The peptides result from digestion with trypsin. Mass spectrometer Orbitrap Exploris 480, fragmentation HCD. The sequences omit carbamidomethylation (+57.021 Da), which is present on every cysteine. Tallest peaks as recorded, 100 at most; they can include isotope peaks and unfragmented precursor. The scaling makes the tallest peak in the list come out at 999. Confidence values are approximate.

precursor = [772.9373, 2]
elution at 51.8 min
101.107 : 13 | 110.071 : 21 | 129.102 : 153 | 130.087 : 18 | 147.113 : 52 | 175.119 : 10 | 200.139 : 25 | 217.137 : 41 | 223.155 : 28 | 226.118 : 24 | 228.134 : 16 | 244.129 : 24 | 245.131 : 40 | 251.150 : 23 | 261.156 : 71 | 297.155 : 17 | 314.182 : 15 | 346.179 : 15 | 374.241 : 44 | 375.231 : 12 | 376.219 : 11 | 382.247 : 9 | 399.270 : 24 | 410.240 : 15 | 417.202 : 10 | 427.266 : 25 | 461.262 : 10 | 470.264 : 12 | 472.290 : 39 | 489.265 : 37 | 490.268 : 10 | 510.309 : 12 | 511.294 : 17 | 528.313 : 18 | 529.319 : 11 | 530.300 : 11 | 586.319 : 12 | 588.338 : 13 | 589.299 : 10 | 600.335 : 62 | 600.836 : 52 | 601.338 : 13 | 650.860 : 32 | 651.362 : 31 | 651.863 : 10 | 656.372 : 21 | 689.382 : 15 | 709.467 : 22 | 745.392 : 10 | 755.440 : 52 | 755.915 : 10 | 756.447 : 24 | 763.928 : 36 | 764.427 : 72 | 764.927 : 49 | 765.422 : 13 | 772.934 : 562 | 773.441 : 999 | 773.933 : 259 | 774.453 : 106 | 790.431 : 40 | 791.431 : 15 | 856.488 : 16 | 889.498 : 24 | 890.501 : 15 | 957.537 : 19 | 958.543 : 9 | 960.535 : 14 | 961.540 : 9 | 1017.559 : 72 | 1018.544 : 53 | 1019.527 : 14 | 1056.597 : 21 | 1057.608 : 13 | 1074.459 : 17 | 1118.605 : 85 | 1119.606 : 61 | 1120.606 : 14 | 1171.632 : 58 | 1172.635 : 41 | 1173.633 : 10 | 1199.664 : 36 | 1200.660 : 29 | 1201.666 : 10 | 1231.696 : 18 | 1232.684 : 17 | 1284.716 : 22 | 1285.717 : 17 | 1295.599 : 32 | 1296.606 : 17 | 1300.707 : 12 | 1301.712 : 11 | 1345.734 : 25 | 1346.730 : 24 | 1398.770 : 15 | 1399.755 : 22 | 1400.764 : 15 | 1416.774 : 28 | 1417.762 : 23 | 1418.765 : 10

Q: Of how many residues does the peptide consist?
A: The peptide is 15 residues long.

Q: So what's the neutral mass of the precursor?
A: Neutral mass: 1543.860 Da; formula: (m/z − 1.00728) × 2.

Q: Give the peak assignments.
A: y1 147.11, y2 261.16, y3 374.24, y4 489.27, y5 588.34, y6 689.38, y7 790.43, y8 889.50, y9 960.54, y10 1017.56, y11 1118.61, y12 1231.70, y13 1345.73, y14 1416.77, b2 200.14, b3 314.18, b4 427.27, b5 528.31, b7 656.37, b8 755.44, b9 856.49, b10 957.54, b11 1056.60, b12 1171.63, b12 2+ 586.32, b13 1284.72, b14 1398.77, y1-H2O 129.10, y1-NH3 130.09, y2-NH3 244.13, y14-NH3 1399.76, b3-NH3 297.16, b4-NH3 410.24, b10-H2O 2+ 470.26, a1 101.11, a4 399.27, p-H2O 2+ 763.93, p-NH3 2+ 764.43, p 2+ 772.93, internal NL 228.13, y4 13C 490.27, b5 13C 529.32, b8 13C 756.45, p-NH3 2+ 13C 764.93, p-NH3 2+ 13C2 765.42, p 2+ 13C 773.44, y7 13C 791.43, y8 13C 890.50, b10 13C 958.54, y9 13C 961.54, b11 13C 1057.61, y11 13C 1119.61, y11 13C2 1120.61, b12 13C 1172.64, b12 13C2 1173.63, b13 13C 1285.72, y13 13C 1346.73, y14-NH3 13C 1400.76

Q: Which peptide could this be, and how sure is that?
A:
* KANLTGAVTTVDLNK | 0.99
Apparently also in the isolation window: MITPQDKELLTQK/2 at m/z 772.92, with b2 245.13, b3 346.18, y3 376.22, y10 1199.66, y11 1300.71